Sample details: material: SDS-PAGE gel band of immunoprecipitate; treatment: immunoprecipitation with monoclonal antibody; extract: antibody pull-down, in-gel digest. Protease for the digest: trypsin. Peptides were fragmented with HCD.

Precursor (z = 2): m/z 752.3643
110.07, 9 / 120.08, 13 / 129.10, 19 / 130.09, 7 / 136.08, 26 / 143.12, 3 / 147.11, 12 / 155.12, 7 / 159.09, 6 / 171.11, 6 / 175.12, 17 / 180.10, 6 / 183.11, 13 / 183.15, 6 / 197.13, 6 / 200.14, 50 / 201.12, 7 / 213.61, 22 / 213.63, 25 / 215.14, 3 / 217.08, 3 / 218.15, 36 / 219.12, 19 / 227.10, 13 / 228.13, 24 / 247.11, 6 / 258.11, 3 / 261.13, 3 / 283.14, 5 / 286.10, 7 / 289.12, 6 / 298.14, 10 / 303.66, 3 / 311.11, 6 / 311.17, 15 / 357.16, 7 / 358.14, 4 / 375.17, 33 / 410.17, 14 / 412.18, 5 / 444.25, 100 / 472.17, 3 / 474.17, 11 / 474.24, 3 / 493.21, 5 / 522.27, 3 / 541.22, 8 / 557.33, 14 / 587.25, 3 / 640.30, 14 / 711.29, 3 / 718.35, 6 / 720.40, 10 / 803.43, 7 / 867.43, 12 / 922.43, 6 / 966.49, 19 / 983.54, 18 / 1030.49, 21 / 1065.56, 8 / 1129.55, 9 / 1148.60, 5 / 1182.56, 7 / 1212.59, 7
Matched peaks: 147.11 [y1+] | 218.15 [y2+] | 444.25 [y4+] | 557.33 [y5+] | 720.40 [y6+] | 867.43 [y7+] | 1030.49 [y8+] | 1129.55 [y9+] | 228.13 [b2+] | 375.17 [b3+] | 474.24 [b4+] | 129.10 [y1-H2O+] | 130.09 [y1-NH3+] | 201.12 [y2-NH3+] | 803.43 [y7-CH4SO+] | 966.49 [y8-CH4SO+] | 1065.56 [y9-CH4SO+] | 1212.59 [y10-CH4SO+] | 311.17 [b3-CH4SO+] | 357.16 [b3-H2O+] | 358.14 [b3-NH3+] | 200.14 [a2+] | 219.12 [internal M[+15.9949]V-CO] | 227.10 [internal PE] | 247.11 [internal M[+15.9949]V] | 261.13 [internal LM[+15.9949]] | 298.14 [internal PEA] | 311.11 [internal YM[+15.9949]] | 410.17 [internal M[+15.9949]VY] | 474.17 [internal YM[+15.9949]Y] | 587.25 [internal YM[+15.9949]YL] | 136.08 [imm. Y]
First choice: NLM[+15.9949]VYM[+15.9949]YLPEAK
Estimated confidence: 0.99
Modified residues: oxidation on M3 and oxidation on M6 | Molecular formula: C68H106N14O20S2 | Theoretical neutral mass: 1502.7149 Da | Precursor error: -0.6 ppm | Intensity explained: 68% | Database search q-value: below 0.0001 | Neutral mass: 1502.714 Da